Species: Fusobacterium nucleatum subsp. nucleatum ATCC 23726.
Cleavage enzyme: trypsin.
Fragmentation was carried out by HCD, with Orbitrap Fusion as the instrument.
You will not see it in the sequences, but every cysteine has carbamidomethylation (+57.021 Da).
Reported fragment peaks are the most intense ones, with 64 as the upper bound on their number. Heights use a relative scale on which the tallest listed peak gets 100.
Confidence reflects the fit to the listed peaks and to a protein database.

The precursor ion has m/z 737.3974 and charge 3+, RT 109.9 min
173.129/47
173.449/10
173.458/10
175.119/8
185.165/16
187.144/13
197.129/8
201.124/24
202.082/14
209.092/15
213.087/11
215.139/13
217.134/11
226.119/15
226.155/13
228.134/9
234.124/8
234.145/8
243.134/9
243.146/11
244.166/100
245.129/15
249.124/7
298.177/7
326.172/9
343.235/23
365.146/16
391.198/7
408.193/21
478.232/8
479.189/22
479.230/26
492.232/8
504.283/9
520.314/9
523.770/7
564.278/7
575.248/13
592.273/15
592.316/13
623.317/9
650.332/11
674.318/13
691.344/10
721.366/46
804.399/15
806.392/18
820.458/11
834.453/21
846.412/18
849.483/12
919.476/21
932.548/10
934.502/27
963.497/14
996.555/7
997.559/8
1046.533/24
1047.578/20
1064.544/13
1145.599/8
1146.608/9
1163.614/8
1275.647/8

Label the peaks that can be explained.
244.166 y2 +PK; 343.235 y3 +V; 820.458 y7; 934.502 y8 +N; 1047.578 y9 +I; 243.146 b2 +NK; 650.332 b5 +PFY; 721.366 b6 +A; 834.453 b7 +L; 963.497 b8 +E; 1064.544 b9 +T; 1163.614 b10 +V; 226.155 y2-H2O; 226.119 b2-NH3; 1046.533 b9-H2O; 523.770 b9-H2O++; 1145.599 b10-H2O; 365.146 internal-SNY; 391.198 internal-NYI; 408.193 internal-PFY; 478.232 internal-SNYI; 479.189 internal-NSNY; 479.230 internal-PFYA; 592.316 internal-PFYAL

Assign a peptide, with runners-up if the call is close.
NKPFYALETVINSNYIVPK, probability 99%
Looks chimeric with: SIENLLNSIEESK, charge 2, m/z 738.38; its peaks: 201.124 b2; 234.145 y2; 492.232 y4; 806.392 y7; 919.476 y8; 1146.608 y10; 1275.647 y11